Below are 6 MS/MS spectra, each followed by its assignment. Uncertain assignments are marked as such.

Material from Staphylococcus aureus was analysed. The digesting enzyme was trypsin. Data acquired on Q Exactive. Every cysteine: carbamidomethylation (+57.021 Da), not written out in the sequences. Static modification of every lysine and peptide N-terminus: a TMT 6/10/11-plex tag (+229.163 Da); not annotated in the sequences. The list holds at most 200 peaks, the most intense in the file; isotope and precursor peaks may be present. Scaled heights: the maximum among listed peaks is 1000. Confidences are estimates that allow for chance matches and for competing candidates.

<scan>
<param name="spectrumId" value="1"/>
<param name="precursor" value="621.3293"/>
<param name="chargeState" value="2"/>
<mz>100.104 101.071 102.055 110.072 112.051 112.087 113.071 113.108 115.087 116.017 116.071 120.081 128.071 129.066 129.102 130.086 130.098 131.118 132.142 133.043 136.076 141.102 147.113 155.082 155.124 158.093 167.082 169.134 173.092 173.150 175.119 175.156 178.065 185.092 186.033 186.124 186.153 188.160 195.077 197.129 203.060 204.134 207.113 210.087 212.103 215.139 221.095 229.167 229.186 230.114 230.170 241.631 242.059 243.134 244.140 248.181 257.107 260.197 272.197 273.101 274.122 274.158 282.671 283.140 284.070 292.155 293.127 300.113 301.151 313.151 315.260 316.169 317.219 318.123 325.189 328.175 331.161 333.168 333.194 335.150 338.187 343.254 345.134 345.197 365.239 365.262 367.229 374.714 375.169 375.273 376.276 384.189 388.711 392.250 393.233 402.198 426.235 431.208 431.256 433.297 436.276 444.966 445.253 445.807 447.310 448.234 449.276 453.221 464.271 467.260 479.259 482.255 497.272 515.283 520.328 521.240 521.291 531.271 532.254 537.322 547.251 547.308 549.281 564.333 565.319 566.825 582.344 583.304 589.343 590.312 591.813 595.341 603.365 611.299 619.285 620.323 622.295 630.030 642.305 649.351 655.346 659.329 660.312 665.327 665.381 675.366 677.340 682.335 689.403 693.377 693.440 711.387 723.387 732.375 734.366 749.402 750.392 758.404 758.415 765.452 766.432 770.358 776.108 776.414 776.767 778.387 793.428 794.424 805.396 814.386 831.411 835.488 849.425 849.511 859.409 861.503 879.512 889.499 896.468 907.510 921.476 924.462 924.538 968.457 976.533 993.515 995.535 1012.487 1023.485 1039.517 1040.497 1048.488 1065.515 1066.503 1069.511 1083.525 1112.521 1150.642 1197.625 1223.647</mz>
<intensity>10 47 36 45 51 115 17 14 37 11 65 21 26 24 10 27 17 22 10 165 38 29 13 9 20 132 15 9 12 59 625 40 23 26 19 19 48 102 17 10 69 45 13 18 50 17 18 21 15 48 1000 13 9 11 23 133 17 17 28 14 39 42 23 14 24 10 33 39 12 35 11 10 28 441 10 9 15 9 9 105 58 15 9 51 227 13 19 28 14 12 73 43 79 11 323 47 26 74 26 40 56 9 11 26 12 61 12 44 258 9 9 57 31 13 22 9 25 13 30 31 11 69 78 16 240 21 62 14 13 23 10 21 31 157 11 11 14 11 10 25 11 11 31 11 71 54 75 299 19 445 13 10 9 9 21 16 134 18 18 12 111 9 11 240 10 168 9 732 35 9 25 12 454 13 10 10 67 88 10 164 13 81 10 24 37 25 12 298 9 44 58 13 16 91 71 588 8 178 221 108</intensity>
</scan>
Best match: YATQTICR - 99%
Precursor error: +0.3 ppm
Source protein: Processive diacylglycerol beta-glucosyltransferase (ugtP, Q99V75)
Measured neutral mass: 1240.644 Da
What each peak is: 175.119 (y1+), 335.150 (y2+), 448.234 (y3+), 549.281 (y4+), 677.340 (y5+), 778.387 (y6+), 849.425 (y7+), 393.233 (b1+), 464.271 (b2+), 565.319 (b3+), 693.377 (b4+), 794.424 (b5+), 907.510 (b6+), 158.093 (y1-NH3+), 318.123 (y2-NH3+), 431.208 (y3-NH3+), 531.271 (y4-H2O+), 532.254 (y4-NH3+), 659.329 (y5-H2O+), 660.312 (y5-NH3+), 831.411 (y7-H2O+), 547.308 (b3-H2O+), 675.366 (b4-H2O+), 776.414 (b5-H2O+), 889.499 (b6-H2O+), 365.239 (a1+), 436.276 (a2+), 537.322 (a3+), 665.381 (a4+), 766.432 (a5+), 879.512 (a6+), 155.082 (internal AT-H2O), 173.092 (internal AT), 197.129 (internal TI-H2O), 212.103 (internal TQ-H2O), 215.139 (internal TI), 230.114 (internal TQ), 274.122 (internal IC), 283.140 (internal ATQ-H2O), 301.151 (internal ATQ), 313.151 (internal TQT-H2O), 331.161 (internal TQT), 375.169 (internal TIC), 402.198 (internal ATQT), 101.071 (imm Q), 112.087 (imm R-NH3), 133.043 (imm C(cam)), 136.076 (imm Y), 230.170 (intact tag)

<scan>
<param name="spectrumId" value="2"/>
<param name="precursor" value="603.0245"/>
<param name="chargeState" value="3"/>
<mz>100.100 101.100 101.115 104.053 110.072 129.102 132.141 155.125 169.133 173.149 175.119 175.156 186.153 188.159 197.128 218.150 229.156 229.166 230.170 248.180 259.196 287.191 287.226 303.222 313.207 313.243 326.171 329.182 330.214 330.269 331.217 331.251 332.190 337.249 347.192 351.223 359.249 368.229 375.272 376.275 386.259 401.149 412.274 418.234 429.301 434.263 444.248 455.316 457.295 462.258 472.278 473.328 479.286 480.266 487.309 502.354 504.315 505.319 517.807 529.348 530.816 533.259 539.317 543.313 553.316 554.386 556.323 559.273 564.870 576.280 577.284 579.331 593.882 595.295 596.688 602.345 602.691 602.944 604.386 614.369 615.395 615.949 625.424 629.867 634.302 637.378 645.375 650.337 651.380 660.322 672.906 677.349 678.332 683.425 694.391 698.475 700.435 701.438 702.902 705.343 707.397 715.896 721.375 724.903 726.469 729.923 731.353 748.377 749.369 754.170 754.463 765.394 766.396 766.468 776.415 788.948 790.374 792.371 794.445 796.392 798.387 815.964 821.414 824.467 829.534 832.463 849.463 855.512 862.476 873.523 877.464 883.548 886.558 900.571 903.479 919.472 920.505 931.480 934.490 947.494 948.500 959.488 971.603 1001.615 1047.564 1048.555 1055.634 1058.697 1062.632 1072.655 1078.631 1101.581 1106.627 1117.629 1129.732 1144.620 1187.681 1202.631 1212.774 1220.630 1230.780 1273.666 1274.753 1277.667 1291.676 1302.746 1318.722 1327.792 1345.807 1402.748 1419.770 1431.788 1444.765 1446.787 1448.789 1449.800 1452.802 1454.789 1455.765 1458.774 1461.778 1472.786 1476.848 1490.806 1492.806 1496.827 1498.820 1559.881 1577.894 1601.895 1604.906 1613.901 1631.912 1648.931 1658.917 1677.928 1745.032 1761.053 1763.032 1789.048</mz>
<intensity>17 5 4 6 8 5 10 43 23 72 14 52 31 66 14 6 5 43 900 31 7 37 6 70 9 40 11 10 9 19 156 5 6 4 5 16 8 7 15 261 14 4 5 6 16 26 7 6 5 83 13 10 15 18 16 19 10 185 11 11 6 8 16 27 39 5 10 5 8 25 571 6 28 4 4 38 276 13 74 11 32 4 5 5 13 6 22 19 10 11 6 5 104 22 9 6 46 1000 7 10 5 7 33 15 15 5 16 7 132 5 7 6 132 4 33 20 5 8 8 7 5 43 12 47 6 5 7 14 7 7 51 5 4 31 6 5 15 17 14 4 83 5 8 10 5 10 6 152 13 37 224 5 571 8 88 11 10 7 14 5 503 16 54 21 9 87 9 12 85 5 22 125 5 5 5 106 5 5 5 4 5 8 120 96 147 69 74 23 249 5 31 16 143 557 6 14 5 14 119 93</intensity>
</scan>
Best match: TMDTAKPVEK - 99%
Precursor error: -0.7 ppm
Measured neutral mass: 1806.052 Da
What each peak is: 376.275 (y1+), 505.319 (y2+), 701.438 (y4+), 351.223 (y4++), 1058.697 (y5+), 1129.732 (y6+), 1230.780 (y7+), 1345.807 (y8+), 1476.848 (y9+), 331.217 (b1+), 462.258 (b2+), 577.284 (b3+), 678.332 (b4+), 749.369 (b5+), 1106.627 (b6+), 1302.746 (b8+), 1431.788 (b9+), 359.249 (y1-NH3+), 487.309 (y2-H2O+), 683.425 (y4-H2O+), 1212.774 (y7-H2O+), 1327.792 (y8-H2O+), 729.923 (y9-H2O++), 444.248 (b2-H2O+), 559.273 (b3-H2O+), 660.322 (b4-H2O+), 731.353 (b5-H2O+), 707.397 (b9-H2O++), 303.222 (a1+), 434.263 (a2+), 650.337 (a4+), 721.375 (a5+), 1078.631 (a6+), 1274.753 (a8+), 169.133 (internal PV-CO), 197.128 (internal PV), 326.171 (internal PVE), 429.301 (internal AK), 455.316 (internal KP), 554.386 (internal KPV), 625.424 (internal AKPV), 645.375 (internal DTAK), 104.053 (imm M), 230.170 (intact tag)

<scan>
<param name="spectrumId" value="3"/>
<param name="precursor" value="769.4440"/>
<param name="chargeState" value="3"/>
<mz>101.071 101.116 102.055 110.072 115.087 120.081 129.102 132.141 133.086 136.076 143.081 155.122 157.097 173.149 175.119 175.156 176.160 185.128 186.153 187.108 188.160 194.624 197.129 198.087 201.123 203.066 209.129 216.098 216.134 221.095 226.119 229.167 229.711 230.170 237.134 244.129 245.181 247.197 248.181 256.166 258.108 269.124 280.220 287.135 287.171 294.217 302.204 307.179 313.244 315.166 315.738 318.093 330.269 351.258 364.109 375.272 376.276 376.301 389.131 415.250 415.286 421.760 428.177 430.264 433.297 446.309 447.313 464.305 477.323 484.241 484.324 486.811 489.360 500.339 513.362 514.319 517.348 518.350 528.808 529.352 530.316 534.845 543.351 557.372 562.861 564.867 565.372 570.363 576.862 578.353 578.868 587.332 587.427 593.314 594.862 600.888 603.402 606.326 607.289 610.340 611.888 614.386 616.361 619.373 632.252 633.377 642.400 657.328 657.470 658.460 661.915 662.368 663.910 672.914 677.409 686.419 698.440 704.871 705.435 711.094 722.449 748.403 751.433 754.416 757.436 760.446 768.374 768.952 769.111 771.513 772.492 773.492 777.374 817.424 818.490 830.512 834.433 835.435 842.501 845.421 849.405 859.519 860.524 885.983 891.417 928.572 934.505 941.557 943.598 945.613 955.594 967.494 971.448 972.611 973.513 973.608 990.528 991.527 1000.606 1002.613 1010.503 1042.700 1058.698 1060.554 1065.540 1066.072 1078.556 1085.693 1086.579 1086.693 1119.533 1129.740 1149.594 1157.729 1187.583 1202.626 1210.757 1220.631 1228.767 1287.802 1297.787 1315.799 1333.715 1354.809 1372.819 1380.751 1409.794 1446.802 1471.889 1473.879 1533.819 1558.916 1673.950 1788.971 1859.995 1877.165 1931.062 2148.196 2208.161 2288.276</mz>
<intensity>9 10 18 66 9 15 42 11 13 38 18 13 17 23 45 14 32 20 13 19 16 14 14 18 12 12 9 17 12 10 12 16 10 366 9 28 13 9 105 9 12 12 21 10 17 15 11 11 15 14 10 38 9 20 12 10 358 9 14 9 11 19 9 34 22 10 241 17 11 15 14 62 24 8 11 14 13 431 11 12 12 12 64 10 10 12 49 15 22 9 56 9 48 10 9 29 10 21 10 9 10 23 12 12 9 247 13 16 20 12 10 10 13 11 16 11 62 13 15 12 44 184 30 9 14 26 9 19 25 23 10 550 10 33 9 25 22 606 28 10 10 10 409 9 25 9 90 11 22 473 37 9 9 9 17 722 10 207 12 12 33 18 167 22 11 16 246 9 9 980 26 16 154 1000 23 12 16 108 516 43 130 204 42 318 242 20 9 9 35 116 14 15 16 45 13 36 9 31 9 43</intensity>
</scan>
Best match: KADSILAASGVSDDAAK - 99%
Precursor error: +0.2 ppm
Measured neutral mass: 2305.310 Da
What each peak is: 376.276 (y1+), 447.313 (y2+), 518.350 (y3+), 633.377 (y4+), 748.403 (y5+), 835.435 (y6+), 934.505 (y7+), 991.527 (y8+), 1078.556 (y9+), 1149.594 (y10+), 1220.631 (y11+), 1333.715 (y12+), 1446.802 (y13+), 1533.819 (y14+), 587.427 (b1+), 294.217 (b1++), 658.460 (b2+), 773.492 (b3+), 860.524 (b4+), 973.608 (b5+), 1086.693 (b6+), 1157.729 (b7+), 1228.767 (b8+), 1315.799 (b9+), 1372.819 (b10+), 1471.889 (b11+), 1558.916 (b12+), 1673.950 (b13+), 1788.971 (b14+), 1859.995 (b15+), 1931.062 (b16+), 500.339 (y3-H2O+), 817.424 (y6-H2O+), 973.513 (y8-H2O+), 1060.554 (y9-H2O+), 1202.626 (y11-H2O+), 421.760 (b4-H2O++), 955.594 (b5-H2O+), 534.845 (b6-H2O++), 570.363 (b7-H2O++), 1210.757 (b8-H2O+), 1297.787 (b9-H2O+), 1354.809 (b10-H2O+), 885.983 (b14-H2O++), 945.613 (a5+), 1058.698 (a6+), 1129.740 (a7+), 1287.802 (a9+), 115.087 (internal AA-CO), 129.102 (internal GV-CO), 143.081 (internal AA), 157.097 (internal GV), 185.128 (internal LA), 187.108 (internal VS), 198.087 (internal ASG-H2O), 201.123 (internal SI), 203.066 (internal DS), 216.098 (internal ASG), 226.119 (internal SGV-H2O), 244.129 (internal SGV), 256.166 (internal LAA), 258.108 (internal DAA), 287.135 (internal AASG), 315.166 (internal ASGV), 318.093 (internal SDD), 389.131 (internal SDDA), 230.170 (intact tag)

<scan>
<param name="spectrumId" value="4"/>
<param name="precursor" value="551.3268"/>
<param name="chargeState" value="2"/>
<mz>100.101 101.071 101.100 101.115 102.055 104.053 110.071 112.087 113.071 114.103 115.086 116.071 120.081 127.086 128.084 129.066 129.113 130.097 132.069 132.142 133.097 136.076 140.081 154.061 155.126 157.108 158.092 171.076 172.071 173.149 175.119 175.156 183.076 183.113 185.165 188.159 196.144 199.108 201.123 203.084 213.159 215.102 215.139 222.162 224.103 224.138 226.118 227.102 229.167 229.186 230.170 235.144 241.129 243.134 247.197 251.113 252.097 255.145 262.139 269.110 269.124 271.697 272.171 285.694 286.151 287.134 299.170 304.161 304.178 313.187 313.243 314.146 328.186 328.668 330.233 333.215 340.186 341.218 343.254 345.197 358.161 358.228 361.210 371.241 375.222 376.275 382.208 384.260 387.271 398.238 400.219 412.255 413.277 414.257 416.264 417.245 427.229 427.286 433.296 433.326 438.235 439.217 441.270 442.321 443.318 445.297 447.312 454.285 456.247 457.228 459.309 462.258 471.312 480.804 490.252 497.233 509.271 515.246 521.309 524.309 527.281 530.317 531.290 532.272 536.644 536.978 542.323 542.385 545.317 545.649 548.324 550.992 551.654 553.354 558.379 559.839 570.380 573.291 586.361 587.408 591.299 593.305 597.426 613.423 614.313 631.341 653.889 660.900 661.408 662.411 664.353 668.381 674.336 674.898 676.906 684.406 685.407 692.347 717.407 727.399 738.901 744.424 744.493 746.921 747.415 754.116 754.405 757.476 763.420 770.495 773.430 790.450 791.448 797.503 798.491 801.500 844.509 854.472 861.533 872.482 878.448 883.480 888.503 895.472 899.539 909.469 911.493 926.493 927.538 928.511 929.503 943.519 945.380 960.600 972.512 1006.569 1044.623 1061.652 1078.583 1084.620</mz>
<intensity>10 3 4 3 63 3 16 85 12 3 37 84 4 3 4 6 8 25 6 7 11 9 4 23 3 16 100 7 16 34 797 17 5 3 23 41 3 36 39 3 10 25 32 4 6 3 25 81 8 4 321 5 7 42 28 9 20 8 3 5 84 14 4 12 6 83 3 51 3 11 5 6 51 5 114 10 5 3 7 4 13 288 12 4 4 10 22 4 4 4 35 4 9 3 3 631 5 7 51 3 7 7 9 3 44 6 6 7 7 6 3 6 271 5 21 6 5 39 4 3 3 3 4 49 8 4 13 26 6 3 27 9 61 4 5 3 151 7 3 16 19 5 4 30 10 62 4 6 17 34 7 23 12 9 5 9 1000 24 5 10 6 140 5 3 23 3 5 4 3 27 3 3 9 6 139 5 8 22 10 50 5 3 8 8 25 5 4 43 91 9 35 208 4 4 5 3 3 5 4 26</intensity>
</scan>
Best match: QLVDIER - 50% / QLVDLER - 50%
Mass alone cannot separate the I and L versions.
Measured neutral mass: 1100.639 Da
What each peak is (top candidate): 175.119 (y1+), 304.161 (y2+), 417.245 (y3+), 532.272 (y4+), 631.341 (y5+), 744.424 (y6+), 358.228 (b1+), 471.312 (b2+), 570.380 (b3+), 685.407 (b4+), 798.491 (b5+), 927.538 (b6+), 157.108 (y1-H2O+), 158.092 (y1-NH3+), 286.151 (y2-H2O+), 287.134 (y2-NH3+), 400.219 (y3-NH3+), 515.246 (y4-NH3+), 614.313 (y5-NH3+), 727.399 (y6-NH3+), 454.285 (b2-NH3+), 553.354 (b3-NH3+), 668.381 (b4-NH3+), 330.233 (a1+), 443.318 (a2+), 542.385 (a3+), 770.495 (a5+), 899.539 (a6+), 542.323 (prec-H2O++), 185.165 (internal LV-CO), 213.159 (internal LV), 215.102 (internal VD), 215.139 (internal IE-CO), 243.134 (internal IE), 328.186 (internal LVD), 358.161 (internal DIE), 441.270 (internal LVDI), 457.228 (internal VDIE), 101.071 (imm Q), 102.055 (imm E), 112.087 (imm R-NH3), 129.113 (imm R), 230.170 (intact tag)

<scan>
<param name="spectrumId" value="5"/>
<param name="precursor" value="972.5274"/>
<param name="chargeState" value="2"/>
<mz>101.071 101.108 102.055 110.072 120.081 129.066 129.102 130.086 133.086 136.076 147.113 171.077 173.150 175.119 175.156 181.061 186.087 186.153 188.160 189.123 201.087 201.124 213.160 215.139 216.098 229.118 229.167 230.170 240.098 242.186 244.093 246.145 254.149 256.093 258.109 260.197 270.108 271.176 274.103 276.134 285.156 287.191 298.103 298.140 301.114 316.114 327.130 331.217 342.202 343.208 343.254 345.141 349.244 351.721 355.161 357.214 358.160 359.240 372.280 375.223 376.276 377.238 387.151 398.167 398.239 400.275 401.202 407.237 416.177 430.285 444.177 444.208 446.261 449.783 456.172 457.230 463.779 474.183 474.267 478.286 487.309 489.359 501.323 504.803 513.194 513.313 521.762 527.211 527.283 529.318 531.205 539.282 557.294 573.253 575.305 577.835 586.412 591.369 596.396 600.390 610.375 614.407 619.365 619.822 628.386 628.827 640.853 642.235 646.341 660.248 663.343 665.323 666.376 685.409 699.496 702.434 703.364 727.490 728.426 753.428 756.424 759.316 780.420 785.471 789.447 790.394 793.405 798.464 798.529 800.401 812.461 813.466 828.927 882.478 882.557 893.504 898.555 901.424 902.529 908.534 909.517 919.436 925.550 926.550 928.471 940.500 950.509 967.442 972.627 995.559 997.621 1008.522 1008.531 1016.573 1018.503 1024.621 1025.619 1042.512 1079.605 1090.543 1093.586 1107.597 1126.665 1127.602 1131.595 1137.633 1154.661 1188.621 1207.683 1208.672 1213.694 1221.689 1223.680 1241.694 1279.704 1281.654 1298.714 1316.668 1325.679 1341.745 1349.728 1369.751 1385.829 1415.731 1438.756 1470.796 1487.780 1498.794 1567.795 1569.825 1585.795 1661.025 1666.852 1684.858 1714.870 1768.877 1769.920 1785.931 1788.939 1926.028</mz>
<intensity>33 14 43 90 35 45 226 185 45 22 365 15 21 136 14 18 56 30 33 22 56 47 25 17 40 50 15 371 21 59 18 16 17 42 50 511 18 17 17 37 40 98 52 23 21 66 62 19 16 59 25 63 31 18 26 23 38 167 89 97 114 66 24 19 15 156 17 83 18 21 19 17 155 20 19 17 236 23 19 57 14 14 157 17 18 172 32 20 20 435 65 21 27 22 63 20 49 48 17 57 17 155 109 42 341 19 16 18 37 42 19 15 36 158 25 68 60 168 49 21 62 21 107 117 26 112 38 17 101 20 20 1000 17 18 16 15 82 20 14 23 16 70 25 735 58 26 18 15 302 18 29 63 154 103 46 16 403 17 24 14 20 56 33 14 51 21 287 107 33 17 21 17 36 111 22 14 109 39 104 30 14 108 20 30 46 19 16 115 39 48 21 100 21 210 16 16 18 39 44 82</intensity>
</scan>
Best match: FEIHGDNLTITDAIR - 90%
Precursor error: +4.5 ppm
Source protein: Ribosome hibernation promotion factor (hpf, Q99VM3)
Measured neutral mass: 1943.040 Da
What each peak is: 175.119 (y1+), 359.240 (y3+), 474.267 (y4+), 789.447 (y7+), 902.529 (y8+), 1016.573 (y9+), 1131.595 (y10+), 1188.621 (y11+), 1325.679 (y12+), 663.343 (y12++), 1438.756 (y13+), 1567.795 (y14+), 377.238 (b1+), 619.365 (b3+), 756.424 (b4+), 928.471 (b6+), 1042.512 (b7+), 521.762 (b7++), 628.827 (b9++), 1585.795 (b12+), 793.405 (b12++), 828.927 (b13++), 1769.920 (b14+), 271.176 (y2-NH3+), 619.822 (b9-H2O++), 349.244 (a1+), 478.286 (a2+), 591.369 (a3+), 728.426 (a4+), 102.055 (imm E), 110.072 (imm H), 120.081 (imm F), 230.170 (intact tag)

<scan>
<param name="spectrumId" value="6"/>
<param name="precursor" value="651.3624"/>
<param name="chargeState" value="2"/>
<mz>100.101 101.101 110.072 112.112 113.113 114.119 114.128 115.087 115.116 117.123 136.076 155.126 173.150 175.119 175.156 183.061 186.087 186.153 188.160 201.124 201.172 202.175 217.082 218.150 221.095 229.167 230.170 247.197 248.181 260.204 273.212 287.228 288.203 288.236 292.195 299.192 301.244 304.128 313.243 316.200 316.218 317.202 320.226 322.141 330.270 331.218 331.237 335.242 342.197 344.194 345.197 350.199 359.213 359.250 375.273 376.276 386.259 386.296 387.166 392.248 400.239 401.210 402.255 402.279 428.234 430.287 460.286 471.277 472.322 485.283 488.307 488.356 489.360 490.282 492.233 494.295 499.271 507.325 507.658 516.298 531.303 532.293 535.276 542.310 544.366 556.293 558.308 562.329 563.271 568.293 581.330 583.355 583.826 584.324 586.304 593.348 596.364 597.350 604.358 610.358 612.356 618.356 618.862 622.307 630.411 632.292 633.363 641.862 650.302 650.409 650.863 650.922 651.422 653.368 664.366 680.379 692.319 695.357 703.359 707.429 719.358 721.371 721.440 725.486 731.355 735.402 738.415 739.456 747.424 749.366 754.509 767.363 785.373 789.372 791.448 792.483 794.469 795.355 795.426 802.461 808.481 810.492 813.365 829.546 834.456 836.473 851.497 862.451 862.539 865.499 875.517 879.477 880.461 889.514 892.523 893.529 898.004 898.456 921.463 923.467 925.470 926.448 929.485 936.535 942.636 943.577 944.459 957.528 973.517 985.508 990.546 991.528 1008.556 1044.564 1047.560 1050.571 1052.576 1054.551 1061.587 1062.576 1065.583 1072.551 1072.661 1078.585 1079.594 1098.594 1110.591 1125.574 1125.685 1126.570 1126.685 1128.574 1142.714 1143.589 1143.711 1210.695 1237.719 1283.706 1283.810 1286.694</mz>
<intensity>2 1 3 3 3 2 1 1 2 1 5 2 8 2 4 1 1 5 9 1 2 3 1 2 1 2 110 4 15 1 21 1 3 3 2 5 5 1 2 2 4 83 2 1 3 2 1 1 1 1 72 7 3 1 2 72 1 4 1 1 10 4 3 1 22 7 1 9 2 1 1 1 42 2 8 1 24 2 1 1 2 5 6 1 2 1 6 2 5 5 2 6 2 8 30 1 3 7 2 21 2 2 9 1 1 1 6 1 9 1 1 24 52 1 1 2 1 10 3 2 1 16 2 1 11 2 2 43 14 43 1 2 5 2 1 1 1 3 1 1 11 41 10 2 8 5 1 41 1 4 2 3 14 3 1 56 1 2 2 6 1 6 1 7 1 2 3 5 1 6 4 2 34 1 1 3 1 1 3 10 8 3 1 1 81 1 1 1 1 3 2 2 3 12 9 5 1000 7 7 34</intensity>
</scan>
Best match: DM[Oxidation]ASYLK - 99%
Precursor error: -0.0 ppm
Source protein: Bifunctional protein FolD (folD, Q99V34)
Measured neutral mass: 1300.710 Da
What each peak is: 376.276 (y1+), 489.360 (y2+), 739.456 (y4+), 810.492 (y5+), 957.528 (y6+), 345.197 (b1+), 492.233 (b2+), 563.271 (b3+), 813.365 (b5+), 926.448 (b6+), 359.250 (y1-NH3+), 721.440 (y4-H2O+), 792.483 (y5-H2O+), 893.529 (y6-CH4SO+), 428.234 (b2-CH4SO+), 499.271 (b3-CH4SO+), 586.304 (b4-CH4SO+), 632.292 (b4-H2O+), 749.366 (b5-CH4SO+), 795.355 (b5-H2O+), 862.451 (b6-CH4SO+), 317.202 (a1+), 535.276 (a3+), 785.373 (a5+), 898.456 (a6+), 136.076 (imm Y), 230.170 (intact tag)